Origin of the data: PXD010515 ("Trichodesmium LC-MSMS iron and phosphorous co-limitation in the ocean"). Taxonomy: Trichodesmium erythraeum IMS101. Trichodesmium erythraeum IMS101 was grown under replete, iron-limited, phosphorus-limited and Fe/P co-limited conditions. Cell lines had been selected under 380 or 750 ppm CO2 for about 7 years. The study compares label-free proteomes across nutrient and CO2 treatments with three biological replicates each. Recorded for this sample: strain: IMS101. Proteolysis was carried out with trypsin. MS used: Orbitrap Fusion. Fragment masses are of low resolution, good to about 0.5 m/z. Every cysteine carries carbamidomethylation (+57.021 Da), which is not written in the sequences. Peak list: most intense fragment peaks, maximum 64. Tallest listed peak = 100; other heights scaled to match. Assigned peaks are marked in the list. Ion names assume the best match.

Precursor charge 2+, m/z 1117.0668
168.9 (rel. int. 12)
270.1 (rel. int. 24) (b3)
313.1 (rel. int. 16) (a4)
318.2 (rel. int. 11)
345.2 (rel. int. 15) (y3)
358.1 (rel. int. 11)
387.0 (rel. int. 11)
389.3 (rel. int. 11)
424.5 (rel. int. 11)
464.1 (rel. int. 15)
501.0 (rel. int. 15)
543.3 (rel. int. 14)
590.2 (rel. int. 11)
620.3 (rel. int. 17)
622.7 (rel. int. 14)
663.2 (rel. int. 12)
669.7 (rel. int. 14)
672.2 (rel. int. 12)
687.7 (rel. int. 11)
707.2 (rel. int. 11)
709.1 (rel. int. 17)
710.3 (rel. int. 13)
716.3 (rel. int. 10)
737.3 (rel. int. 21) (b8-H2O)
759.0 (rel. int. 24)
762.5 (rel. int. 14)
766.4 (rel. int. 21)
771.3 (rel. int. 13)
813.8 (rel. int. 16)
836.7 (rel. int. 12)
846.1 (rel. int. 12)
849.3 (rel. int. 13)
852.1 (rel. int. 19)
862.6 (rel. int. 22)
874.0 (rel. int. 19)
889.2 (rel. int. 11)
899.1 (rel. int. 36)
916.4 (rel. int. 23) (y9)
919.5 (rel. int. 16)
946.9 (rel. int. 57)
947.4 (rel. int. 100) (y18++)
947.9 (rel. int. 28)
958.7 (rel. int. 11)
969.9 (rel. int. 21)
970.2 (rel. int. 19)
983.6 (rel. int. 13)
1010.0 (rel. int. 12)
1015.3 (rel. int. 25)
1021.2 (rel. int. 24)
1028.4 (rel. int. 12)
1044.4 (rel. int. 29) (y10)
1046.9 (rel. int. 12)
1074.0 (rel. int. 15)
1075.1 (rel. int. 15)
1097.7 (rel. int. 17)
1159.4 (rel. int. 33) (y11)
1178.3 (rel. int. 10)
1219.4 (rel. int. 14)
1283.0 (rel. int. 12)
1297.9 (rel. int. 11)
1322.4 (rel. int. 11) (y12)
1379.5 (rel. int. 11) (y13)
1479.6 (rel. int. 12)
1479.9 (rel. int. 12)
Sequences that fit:
1) LVGAPPGYVGYDQGGQLSEAVR [0.90]
Elemental formula: C99H153N27O32; Intensity explained: 25%; Backbone bonds with an ion: 8 of 21; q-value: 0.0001; Protein: Chaperone protein ClpB (clpB, Q10YU4); Protein positions: 684-705; Observed mass: 2232.119 Da; Order not shown by the fragments: L1-G3, P5-V9, G14-E19, A20-R22